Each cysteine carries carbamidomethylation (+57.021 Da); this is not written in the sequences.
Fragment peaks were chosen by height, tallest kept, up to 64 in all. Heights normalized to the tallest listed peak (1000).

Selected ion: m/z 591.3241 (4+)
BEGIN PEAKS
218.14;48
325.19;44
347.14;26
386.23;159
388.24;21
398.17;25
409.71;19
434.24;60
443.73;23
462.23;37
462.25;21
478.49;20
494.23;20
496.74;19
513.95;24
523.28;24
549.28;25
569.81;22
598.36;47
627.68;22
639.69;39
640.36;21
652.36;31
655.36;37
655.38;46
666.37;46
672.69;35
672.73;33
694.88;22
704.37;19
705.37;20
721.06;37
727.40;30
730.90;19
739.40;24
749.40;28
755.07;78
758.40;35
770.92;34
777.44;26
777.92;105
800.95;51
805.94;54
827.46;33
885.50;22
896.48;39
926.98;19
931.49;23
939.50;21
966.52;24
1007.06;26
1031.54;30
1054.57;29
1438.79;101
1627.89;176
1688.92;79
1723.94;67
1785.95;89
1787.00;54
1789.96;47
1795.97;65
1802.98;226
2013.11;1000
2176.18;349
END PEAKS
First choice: VSYPINHIENIVRPVSSAPAAK
How sure: almost certain, 99%
Runners-up: n/a
Mass error: -5.6 ppm
Explained intensity: 58%
Bonds covered: 11 of 21
Residues the ladder does not order: P4-I5, H7-I8, I11-R13, P14-A18, P19-A21
Fragment assignments:
325.19 internal PIN
386.23 y4
494.23 internal NHIE
598.36 y12++
655.38 y13++
704.37 internal PINHIE
739.40 b21+++
755.07 y21+++
827.46 y9
966.52 y10-NH3
1007.06 y19++
1438.79 y14
1688.92 y16
1785.95 y17-NH3
1802.98 y17
2013.11 y19
2176.18 y20

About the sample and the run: Proteolysis: trypsin.